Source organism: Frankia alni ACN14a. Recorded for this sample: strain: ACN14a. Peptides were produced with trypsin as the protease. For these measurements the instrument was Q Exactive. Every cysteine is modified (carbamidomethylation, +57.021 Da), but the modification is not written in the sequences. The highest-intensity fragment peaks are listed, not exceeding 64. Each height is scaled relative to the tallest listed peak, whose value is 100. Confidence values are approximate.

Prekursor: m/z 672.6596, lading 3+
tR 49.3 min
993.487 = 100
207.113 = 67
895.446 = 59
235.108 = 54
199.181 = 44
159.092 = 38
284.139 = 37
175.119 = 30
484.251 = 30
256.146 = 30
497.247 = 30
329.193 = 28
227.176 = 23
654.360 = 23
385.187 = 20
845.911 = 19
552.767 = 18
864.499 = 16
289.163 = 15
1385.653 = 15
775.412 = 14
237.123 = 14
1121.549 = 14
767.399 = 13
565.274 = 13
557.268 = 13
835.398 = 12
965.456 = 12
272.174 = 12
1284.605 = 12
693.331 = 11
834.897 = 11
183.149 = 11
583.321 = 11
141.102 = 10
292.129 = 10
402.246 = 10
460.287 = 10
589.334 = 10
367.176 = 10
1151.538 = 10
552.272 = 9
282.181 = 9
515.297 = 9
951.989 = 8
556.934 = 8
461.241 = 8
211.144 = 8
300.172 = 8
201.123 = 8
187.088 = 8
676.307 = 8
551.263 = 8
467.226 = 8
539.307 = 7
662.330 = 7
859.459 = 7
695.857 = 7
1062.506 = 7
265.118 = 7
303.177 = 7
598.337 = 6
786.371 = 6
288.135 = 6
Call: SFIPWTYQPENNHLGGR
P(correct): 99%
Mods: none | Chemical formula: C92H130N26O26 | Theoretical neutral mass: 2014.9650 Da | Bonds covered: 12 of 16 | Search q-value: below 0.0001 | Protein match: Cyclic dehypoxanthine futalosine synthase (mqnC, Q0RRX5) | Protein's organism: Frankia alni | Measured neutral mass: 2014.957 Da | Residues whose order the peaks leave open: S1-F2, P9-E10
Fragment assignments: 159.09 [immonium W]; 175.12 [y(1)]; 183.15 [int(IP-CO)]; 207.11 [a(2)]; 211.14 [int(IP)]; 235.11 [b(2)]; 237.12 [int(TY-CO)]; 256.15 [int(PW-CO)]; 265.12 [int(TY)]; 284.14 [int(PW)]; 288.14 [int(WT)]; 289.16 [y(3)]; 292.13 [int(YQ)]; 367.18 [int(PWT-H2O)]; 385.19 [int(PWT)]; 402.25 [y(4)]; 497.25 [y(9) 2+]; 539.31 [y(5)]; 552.27 [y(10)-H2O 2+]; 552.77 [y(10)-NH3 2+]; 556.93 [y(14) 3+]; 557.27 [y(14) 3+ M+1]; 676.31 [int(PWTYQ)]; 693.33 [y(12) 2+]; 767.40 [y(7)]; 786.37 [y(13) 2+]; 834.90 [y(14) 2+]; 835.40 [y(14) 2+ M+1]; 895.45 [b(7)]; 993.49 [y(9)]; 1121.55 [y(10)]; 1284.61 [y(11)]; 1385.65 [y(12)]